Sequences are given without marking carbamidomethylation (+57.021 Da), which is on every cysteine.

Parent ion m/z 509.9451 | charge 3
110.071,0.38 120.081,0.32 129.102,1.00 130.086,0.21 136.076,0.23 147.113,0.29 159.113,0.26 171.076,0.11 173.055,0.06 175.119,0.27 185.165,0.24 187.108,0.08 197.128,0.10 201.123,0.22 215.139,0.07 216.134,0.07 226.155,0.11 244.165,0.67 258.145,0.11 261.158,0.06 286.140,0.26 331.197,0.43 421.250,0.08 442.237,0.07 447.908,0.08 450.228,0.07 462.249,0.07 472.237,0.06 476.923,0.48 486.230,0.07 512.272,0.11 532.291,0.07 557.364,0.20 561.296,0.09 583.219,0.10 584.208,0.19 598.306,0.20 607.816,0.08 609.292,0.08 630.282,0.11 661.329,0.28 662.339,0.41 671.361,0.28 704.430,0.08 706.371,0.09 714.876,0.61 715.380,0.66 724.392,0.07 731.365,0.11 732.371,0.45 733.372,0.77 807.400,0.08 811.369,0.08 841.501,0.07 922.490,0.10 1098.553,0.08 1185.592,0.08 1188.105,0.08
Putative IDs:
#1 VSKEQDHFLISPK 0.99
Mods: none
Molecular formula: C69H110N18O21
Mass error: +2.7 ppm
Intensity explained: 55%
Measured neutral mass: 1526.813 Da
Fragment matches:
- imm(H), 110.071
- imm(F), 120.081
- y1-H2O, 129.102
- y1-NH3, 130.086
- y1, 147.113
- a2, 159.113
- b2, 187.108
- y2-H2O, 226.155
- y2, 244.165
- y3, 331.197
- y7^2, 421.250
- y11^3, 447.908
- y12^3, 476.923
- b8^2, 486.230
- y5, 557.364
- y10-H2O^2, 598.306
- y11^2, 671.361
- y6, 704.430
- y12-NH3^2, 706.371
- y12^2, 714.876
- y12^2 13C, 715.380
- y7, 841.501

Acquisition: The study covers Homo sapiens and Mus musculus. PSD fractionation (sucrose/Triton/deoxycholate) or antibody immunoprecipitation from cortex lysate; SDS-PAGE, gel slices trypsin-digested, peptides extracted, stage-tip desalting; nanoLC (EASY-nLC1200) on Q Exactive Plus Orbitrap. The sample: material: fetal cortex; time: third trimester; extract: postsynaptic density fraction. Digestion of the proteins employed trypsin. Fragmentation | HCD.